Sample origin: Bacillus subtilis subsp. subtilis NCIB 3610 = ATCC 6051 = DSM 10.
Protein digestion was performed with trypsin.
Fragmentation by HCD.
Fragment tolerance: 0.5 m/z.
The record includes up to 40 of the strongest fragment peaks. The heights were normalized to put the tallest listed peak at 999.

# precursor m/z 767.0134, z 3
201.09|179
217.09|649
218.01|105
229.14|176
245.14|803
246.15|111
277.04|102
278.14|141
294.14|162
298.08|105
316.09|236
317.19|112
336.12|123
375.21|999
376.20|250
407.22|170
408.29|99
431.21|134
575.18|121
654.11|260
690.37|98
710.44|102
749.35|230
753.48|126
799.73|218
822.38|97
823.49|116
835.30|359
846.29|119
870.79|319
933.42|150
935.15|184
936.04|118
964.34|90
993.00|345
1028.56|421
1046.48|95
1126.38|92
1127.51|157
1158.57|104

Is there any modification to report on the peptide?
No, nothing to report.

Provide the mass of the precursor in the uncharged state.
2298.018 Da [(m/z − 1.00728) × 3].

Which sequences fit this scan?
DEADEAATSAMRDVFDTVPMK - firm

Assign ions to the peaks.
217.09 a2 | 245.14 b2 | 278.14 y2 | 298.08 b3-H2O | 316.09 b3 | 375.21 y3 | 376.20 y3 M+1 | 431.21 b4 | 575.18 y5 | 690.37 y6 | 749.35 y13++ | 799.73 y14++ | 835.30 y15++ | 870.79 y16++ | 935.15 y17++

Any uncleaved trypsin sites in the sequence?
The missed-cleavage count is 1, with no cut after R12.

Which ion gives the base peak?
Peak at m/z 375.21, assigned y3: the last 3 residues (PMK), charge 1+.